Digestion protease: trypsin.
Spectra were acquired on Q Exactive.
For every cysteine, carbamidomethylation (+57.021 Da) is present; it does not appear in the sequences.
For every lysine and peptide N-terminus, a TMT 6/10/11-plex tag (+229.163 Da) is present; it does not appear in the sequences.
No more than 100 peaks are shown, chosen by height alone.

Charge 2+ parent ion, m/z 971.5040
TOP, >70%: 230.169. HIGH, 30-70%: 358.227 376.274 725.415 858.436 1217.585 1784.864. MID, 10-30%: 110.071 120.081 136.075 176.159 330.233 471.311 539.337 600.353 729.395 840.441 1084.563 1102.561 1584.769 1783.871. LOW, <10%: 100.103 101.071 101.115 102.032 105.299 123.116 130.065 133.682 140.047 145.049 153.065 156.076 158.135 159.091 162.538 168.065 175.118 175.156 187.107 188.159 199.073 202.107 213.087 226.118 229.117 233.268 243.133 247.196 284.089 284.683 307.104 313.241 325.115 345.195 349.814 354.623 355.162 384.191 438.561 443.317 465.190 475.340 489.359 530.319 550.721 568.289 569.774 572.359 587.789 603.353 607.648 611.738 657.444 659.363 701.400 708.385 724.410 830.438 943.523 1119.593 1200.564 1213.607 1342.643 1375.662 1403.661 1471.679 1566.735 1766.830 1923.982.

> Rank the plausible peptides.
QLEEELMDWYK
P(correct): 0.99
Runners-up: -

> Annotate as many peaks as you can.
101.071 -> imm(Q), 136.075 -> imm(Y), 159.091 -> imm(W), 230.169 -> tag ion, 243.133 -> int(LE), 330.233 -> a1, 358.227 -> b1, 376.274 -> y1, 443.317 -> a2, 471.311 -> b2, 539.337 -> y2, 572.359 -> a3, 600.353 -> b3, 701.400 -> a4, 708.385 -> y3-17, 725.415 -> y3, 729.395 -> b4, 830.438 -> a5, 840.441 -> y4, 858.436 -> b5, 1084.563 -> y6, 1102.561 -> b7, 1200.564 -> b8-17, 1213.607 -> y7, 1217.585 -> b8, 1342.643 -> y8, 1375.662 -> a9, 1403.661 -> b9, 1471.679 -> y9, 1566.735 -> b10, 1584.769 -> y10

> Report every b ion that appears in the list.
b1, b2, b3, b4, b5, b7, b8, b9 and b10.

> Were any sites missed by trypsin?
None present.

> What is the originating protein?
EGF-like domain-containing protein (NEMVEDRAFT_v1g163145, A7RVA9), residues 505 to 515.

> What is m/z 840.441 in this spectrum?
That peak, m/z 840.441, is y4: the last 4 residues (DWYK), charge 1+.